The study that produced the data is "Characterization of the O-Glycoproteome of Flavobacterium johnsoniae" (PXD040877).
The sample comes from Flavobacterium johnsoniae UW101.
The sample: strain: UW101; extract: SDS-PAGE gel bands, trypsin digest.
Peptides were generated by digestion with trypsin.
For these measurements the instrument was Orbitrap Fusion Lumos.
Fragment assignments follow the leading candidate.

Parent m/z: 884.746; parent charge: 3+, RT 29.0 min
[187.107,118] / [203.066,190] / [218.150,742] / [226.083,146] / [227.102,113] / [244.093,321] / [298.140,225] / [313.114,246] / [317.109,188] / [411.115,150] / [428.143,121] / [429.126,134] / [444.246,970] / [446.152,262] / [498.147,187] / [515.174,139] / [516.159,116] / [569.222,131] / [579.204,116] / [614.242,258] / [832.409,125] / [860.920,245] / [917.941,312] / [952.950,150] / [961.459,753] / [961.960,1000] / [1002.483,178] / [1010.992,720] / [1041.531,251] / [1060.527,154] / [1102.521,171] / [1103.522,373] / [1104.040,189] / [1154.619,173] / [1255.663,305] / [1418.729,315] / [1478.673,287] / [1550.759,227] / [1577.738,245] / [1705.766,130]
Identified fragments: y2+ +AK (218.150), y4+ +PE (444.246), y9+ (1041.531), y10+ +I (1154.619), y11+ +T (1255.663), y12+ +Y (1418.729), y14++ +NM (832.409), y15++ +G (860.920), y16++ +N (917.941), y17++ +S (961.459), y18++ +V (1010.992), y19++ +V (1060.527), y20++ +S (1104.040), b2+ +SD (203.066), b3+ +N (317.109), b4+ +E (446.152), y17-NH3++ (952.950), y18-NH3++ (1002.483), b4-H2O+ (428.143), b4-NH3+ (429.126), b5-H2O+ (515.174), b5-NH3+ (516.159), b6-H2O+ (614.242), internal SV (187.107), internal NE-H2O (226.083), internal EP (227.102), internal NE (244.093), internal PEA (298.140), y17++ iso1 (961.960)
Interpretation: SDNESVVSNGNMYTIRPNTEPEAK (confidence 99%)
Formula: C109H174N32O43S; Share of listed intensity explained: 80%; Bond coverage: 15 of 23; Protein: YD repeat protein (Fjoh_2667, A5FDH9); Residues: 547-570